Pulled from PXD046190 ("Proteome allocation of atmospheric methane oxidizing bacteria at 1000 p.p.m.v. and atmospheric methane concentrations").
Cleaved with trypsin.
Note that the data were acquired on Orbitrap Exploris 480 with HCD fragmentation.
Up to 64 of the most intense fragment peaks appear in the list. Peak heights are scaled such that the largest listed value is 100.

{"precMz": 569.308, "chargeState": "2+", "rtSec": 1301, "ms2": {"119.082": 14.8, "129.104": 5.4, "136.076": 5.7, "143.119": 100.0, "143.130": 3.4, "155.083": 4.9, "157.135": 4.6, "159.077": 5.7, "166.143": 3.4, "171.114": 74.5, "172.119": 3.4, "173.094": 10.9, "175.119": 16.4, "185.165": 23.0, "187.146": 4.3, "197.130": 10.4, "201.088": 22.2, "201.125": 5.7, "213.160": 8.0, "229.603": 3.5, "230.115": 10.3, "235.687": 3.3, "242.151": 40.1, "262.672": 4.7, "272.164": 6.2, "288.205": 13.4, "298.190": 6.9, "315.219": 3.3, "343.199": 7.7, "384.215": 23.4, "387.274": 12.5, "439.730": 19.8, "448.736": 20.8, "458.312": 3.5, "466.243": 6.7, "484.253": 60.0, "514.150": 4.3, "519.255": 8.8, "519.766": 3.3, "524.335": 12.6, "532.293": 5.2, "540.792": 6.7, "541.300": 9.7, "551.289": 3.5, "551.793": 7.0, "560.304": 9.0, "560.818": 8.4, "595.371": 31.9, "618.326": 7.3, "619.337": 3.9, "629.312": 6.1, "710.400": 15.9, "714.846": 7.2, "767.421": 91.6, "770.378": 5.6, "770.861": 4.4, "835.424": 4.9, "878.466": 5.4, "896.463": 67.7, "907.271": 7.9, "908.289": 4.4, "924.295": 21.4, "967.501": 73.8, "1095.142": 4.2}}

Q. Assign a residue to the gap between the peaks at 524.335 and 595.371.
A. The gap is 71.036, which matches alanine (A), residue mass 71.037.

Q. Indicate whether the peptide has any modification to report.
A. No.

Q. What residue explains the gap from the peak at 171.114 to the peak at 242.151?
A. That is a gap of 71.037, so it matches alanine (A) (residue mass 71.037).

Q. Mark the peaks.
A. 175.119: y1 +R, 288.205: y2 +I, 387.274: y3 +V, 524.335: y4 +H, 595.371: y5 +A, 298.190: y5++, 710.400: y6 +D, 767.421: y7 +G, 384.215: y7++, 896.463: y8 +E, 448.736: y8++, 967.501: y9 +A, 484.253: y9++, 540.792: y10++ +L, 171.114: b2 +GL, 242.151: b3 +A, 439.730: y8-H2O++, 143.119: a2, 560.304: precursor-H2O++, 173.094: AE-CO internal, 185.165: VI-CO internal, 201.088: AE internal, 213.160: VI internal, 172.119: b2 isotope

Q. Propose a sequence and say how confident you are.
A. GLAEGDAHVIR (prob. 0.99)

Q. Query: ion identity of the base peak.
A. The peak at m/z 143.119 is the ion a2, which here means the first 2 residues (GL), charge 1+, minus CO.

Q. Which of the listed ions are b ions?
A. b2 and b3.

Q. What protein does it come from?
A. Carbonic anhydrase (SAMN05444581_10523, A0A1I3Y7A1, Methylocapsa palsarum), residues 56 to 66.